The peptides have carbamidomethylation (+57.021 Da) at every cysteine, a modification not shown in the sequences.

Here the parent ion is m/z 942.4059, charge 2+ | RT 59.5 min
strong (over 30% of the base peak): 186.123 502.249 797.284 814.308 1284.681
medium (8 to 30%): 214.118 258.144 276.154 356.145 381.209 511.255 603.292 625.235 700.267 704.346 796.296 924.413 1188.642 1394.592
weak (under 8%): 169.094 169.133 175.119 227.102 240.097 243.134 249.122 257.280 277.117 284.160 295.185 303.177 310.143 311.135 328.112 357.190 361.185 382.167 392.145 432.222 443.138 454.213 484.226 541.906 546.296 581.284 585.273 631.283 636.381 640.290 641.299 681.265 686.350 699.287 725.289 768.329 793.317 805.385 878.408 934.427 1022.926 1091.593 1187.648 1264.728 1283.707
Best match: NVFEDDTEETTTPEEK (almost certain, 99%)
Molecular formula: C78H118N18O36
Monoisotopic mass: 1882.7956 Da
Precursor error: +0.9 ppm
Explained intensity: 31%
Protein: J domain-containing protein (g.23900, A0A1B6F5N3)
Residues: 154-169
Observed mass: 1882.797 Da
What each peak is: 502.249 -> y4 | 186.123 -> a2 | 214.118 -> b2 | 276.154 -> y2 | 356.145 -> int PEE | 603.292 -> y5 | 258.144 -> y2-H2O | 704.346 -> y6 | 1394.592 -> y12 | 934.427 -> y8 | 361.185 -> b3 | 805.385 -> y7 | 631.283 -> y11-H2O^2 | 640.290 -> y11^2 | 392.145 -> int FED

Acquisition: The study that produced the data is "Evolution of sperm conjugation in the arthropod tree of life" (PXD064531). Digestion was done with trypsin. Spectrometer: Orbitrap Fusion Lumos.